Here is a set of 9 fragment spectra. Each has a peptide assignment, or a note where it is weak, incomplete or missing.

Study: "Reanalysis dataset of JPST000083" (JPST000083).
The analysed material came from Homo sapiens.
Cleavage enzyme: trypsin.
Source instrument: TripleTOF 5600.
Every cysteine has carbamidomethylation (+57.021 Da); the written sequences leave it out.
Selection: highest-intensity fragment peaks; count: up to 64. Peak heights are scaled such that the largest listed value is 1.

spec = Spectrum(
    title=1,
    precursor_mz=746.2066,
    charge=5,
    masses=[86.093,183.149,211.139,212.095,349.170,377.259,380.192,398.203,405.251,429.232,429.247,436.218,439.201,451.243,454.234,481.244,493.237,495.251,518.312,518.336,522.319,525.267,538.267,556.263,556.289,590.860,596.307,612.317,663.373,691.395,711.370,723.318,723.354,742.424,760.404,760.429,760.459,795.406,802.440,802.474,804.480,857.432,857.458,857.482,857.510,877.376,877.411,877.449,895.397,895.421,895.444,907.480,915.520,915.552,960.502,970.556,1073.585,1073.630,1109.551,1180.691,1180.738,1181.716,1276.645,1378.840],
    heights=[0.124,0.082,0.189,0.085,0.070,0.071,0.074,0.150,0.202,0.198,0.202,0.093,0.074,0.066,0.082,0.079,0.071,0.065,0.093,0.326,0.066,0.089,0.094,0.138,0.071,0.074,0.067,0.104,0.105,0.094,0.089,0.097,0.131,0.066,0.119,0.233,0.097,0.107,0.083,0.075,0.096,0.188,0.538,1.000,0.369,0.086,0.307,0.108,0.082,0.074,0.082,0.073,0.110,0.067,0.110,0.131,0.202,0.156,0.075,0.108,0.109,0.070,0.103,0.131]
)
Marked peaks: int PATQ 398.20; int PPPL 405.25; y9(2+) 429.25; int PPSAT 454.23; int PPPLL 518.34; int PPSATA 525.27; b6-H2O 538.27; b6 556.26; y12(2+) 590.86; y7 663.37; y8-H2O 742.42; y8 760.43; y9 857.48; b10 960.50; y10 970.56; b11 1073.59; y12 1180.69
Possible peptides:
  ASPATQPPPLLPPSATGPDATVGGPAPTPLLPPSATASVK, uncertain, 60%

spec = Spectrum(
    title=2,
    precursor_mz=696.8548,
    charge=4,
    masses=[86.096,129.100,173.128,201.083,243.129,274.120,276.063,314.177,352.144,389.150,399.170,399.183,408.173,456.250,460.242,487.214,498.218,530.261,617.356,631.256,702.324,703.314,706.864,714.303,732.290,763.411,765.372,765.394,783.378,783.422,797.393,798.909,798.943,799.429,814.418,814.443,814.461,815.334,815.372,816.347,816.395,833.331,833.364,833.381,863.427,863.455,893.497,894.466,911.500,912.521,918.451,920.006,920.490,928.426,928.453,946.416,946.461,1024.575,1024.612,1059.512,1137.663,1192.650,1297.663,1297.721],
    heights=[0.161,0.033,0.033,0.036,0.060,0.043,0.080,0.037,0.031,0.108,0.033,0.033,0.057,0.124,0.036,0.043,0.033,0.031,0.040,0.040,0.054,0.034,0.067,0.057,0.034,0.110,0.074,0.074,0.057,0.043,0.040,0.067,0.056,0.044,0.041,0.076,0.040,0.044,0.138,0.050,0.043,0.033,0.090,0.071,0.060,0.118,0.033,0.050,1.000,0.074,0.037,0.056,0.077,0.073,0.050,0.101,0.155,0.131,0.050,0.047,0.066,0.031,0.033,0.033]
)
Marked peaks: immonium L/I 86.10; int DC 276.06; int LDC 389.15; b9-NH3(2+) 408.17; y8(2+) 456.25; y4 460.24; y12(2+) 706.86; b8-NH3 714.30; y13(2+) 763.41; y14(2+) 798.91; y7 814.44; b16-NH3(2+) 815.37; y15(2+) 863.46; y8-H2O 893.50; y8-NH3 894.47; y8 911.50; y16(2+) 920.01; b10-NH3 928.43; b18-NH3(2+) 928.45; y9 1024.58; y10 1137.66
Possible peptides:
  KDGNASGTTLLEALDCILPPTRPTDK as its M+1 isotope, probable, 90%
Intensity explained: 55%

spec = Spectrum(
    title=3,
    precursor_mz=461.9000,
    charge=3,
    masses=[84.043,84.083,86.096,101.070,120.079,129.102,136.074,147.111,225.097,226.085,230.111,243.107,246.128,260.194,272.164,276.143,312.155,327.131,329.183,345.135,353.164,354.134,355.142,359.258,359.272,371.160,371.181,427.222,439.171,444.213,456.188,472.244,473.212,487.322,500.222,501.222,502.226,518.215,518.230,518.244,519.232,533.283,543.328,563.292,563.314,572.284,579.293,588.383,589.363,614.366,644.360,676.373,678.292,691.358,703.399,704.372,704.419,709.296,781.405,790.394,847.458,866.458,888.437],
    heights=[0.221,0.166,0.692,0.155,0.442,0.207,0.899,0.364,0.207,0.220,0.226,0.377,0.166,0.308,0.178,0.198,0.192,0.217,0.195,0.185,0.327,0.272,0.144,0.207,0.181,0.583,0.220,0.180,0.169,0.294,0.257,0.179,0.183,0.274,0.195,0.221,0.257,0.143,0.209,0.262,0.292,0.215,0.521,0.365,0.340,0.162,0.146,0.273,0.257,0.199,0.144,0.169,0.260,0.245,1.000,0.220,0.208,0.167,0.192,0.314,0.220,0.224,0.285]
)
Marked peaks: immonium Q-NH3 84.04; immonium L/I 86.10; a1 101.07; immonium F 120.08; y1-H2O 129.10; immonium Y 136.07; y1 147.11; b2-H2O 225.10; b2-NH3 226.09; b2 243.11; y2 260.19; int DTQ 345.14; b3-NH3 354.13; y3 359.26; b3 371.16; y4 487.32; b4-H2O 500.22; b4 518.23; y5 588.38; y6 703.40; y7 866.46
Possible peptides:
  QNQFYDTQVIK, secure, 99%
Precursor mass error: -3.5 ppm
Intensity explained: 44%

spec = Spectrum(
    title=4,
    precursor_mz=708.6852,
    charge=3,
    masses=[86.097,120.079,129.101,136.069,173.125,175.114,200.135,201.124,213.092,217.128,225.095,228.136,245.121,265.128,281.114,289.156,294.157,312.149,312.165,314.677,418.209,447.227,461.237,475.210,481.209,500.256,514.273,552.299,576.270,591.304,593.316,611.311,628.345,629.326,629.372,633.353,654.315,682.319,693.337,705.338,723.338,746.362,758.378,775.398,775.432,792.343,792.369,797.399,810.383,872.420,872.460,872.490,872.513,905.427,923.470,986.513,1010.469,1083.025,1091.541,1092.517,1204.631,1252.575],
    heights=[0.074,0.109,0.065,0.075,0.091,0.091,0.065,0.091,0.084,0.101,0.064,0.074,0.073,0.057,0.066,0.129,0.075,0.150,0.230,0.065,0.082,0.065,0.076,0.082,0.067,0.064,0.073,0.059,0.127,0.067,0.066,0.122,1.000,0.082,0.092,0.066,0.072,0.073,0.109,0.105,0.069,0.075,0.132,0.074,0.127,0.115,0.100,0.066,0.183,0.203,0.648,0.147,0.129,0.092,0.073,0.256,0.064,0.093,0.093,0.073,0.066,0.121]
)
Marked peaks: immonium L/I 86.10; immonium F 120.08; int SI 201.12; y5(2+) 314.68; y3 418.21; a4 447.23; b4 475.21; b5 576.27; y5-NH3 611.31; y5 628.35; b6-H2O 705.34; b6 723.34; y6-NH3 758.38; y6 775.40; b7-H2O 792.37; y7 872.46; b8-H2O 905.43; y8 986.51; b9 1010.47; b11 1252.58
Possible peptides:
  DPVYTFSISQNPFPIENR, secure, 99%
Precursor mass error: +0.7 ppm
Intensity explained: 47%

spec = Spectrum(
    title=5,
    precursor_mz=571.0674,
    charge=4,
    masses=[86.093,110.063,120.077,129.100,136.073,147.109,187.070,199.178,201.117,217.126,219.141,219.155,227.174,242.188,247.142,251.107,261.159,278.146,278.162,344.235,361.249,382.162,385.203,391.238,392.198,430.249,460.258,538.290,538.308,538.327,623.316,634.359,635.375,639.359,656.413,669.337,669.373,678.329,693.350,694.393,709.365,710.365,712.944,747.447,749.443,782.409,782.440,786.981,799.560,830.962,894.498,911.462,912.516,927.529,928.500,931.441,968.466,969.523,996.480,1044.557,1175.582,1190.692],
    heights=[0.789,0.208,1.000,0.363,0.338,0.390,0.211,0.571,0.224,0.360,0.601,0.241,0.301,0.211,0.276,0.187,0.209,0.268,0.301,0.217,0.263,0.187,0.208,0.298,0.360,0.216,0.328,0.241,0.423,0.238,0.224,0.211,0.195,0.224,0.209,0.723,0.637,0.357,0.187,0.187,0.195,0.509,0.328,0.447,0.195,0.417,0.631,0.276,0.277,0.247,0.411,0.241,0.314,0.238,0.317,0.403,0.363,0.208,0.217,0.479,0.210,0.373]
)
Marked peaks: immonium Y 136.07; y2-H2O 242.19; b2 247.14; y3 361.25; b5 460.26; b11-NH3(2+) 538.29; b6 623.32; y5 634.36; y6 747.45; y7 894.50
Possible peptides:
  FVGGVYGGNIKPTPFLCLTLK, probable, 90%
Precursor mass error: +2.8 ppm
Intensity explained: 14%

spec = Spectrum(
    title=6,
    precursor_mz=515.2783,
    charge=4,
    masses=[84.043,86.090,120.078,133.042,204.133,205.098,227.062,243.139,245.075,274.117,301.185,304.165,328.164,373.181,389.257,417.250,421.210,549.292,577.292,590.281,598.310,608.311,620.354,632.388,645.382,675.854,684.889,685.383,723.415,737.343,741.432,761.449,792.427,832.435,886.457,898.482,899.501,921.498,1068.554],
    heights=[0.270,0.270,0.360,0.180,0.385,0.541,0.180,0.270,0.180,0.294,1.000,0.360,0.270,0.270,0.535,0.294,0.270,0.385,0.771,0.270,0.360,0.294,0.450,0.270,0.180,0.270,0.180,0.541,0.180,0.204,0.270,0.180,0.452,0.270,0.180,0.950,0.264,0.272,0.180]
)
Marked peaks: immonium E-H2O 84.04; immonium F 120.08; immonium C(cam) 133.04; y2 204.13; b2 205.10; y3 301.19; b3 304.17; a4 389.26; b4 417.25; b5 577.29; y6 632.39; y12-H2O(2+) 675.85; y8 898.48
Possible peptides:
  FGVICLEDLIHEIAFPGK, probable, 90%
Precursor mass error: +9.0 ppm
Intensity explained: 46%

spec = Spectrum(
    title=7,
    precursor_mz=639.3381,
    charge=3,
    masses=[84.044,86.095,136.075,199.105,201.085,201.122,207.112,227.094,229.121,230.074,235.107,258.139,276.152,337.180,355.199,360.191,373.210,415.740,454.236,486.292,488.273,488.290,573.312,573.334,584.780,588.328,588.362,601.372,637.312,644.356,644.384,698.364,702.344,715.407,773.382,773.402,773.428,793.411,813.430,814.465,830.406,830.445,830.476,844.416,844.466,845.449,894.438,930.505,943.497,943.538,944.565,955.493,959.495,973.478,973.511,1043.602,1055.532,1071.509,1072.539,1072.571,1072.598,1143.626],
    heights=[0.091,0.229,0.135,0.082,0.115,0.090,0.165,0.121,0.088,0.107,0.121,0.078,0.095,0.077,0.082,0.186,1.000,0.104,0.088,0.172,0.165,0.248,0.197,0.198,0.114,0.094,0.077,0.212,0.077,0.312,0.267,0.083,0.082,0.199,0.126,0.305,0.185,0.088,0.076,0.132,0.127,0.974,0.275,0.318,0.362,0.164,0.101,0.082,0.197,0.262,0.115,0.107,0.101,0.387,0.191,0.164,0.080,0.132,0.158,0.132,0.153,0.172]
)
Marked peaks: immonium E-H2O 84.04; immonium L/I 86.10; immonium Y 136.08; int EA 201.09; int DL 229.12; y2 276.15; y3-H2O 355.20; int PYV 360.19; y3 373.21; y4 486.29; b4 488.29; y5 573.33; b5 601.37; y6 644.36; int PYVLND 702.34; b6 715.41; y7 773.40; b7-NH3 813.43; b7 830.45; b8 943.54; y9 973.48; b9-NH3 1055.53; b9 1072.57; b10 1143.63
Possible peptides:
  KPYVLNDLEAEASLPEK, secure, 99%
Precursor mass error: -0.7 ppm
Intensity explained: 52%

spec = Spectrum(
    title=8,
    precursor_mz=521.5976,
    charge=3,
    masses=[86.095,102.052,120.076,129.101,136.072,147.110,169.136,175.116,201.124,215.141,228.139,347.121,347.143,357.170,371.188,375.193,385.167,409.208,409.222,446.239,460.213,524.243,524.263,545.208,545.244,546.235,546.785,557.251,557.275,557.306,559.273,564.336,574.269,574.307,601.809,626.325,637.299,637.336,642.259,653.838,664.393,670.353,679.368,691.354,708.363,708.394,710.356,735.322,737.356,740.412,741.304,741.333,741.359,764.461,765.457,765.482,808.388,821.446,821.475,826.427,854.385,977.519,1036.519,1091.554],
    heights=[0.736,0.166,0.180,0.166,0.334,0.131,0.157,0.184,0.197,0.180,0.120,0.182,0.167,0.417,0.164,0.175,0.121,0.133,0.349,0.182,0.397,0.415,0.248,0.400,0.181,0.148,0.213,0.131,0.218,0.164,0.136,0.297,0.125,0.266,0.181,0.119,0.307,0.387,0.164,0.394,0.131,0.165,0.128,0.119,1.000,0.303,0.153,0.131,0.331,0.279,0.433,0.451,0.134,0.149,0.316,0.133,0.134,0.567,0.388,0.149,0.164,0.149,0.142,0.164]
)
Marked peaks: immonium L/I 86.10; y1 175.12; b4 385.17; y3 409.22; y4 524.24; b5 545.21; y5 637.34; b6 642.26; y6-NH3 691.35; y6 708.36; b7 741.33; y7 821.45
Possible peptides:
  TPADCPVIAIDSFR as its M+1 isotope, probable, 90%
Intensity explained: 31%

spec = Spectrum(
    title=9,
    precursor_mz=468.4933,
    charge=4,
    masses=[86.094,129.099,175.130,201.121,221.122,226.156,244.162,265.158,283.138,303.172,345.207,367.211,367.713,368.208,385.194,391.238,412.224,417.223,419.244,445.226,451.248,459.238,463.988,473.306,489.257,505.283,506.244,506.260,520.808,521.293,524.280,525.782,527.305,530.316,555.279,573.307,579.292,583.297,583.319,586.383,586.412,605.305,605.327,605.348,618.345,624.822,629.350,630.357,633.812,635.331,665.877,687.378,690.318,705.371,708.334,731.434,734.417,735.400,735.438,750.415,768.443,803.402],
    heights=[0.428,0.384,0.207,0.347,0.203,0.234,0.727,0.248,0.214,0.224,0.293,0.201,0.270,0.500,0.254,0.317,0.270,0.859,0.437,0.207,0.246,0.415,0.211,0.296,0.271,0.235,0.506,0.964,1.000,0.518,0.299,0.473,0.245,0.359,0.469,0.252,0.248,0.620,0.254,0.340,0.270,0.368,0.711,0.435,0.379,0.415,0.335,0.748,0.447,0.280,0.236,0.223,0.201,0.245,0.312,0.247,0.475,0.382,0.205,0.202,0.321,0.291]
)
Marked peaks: immonium L/I 86.09; y2-H2O 226.16; y2 244.16; int PAN 283.14; y5(2+) 303.17; y3 391.24; prec-H2O(4+) 463.99; y4 506.26; b10(2+) 525.78; b11(2+) 583.30; y16(3+) 605.31; y5 605.33; b12-H2O(2+) 624.82; b12(2+) 633.81; b7-H2O 750.42; y7-H2O 803.40
Possible peptides:
  GKKPIEDPANDTVDFPK, probable, 90%
Precursor mass error: -1.7 ppm
Intensity explained: 30%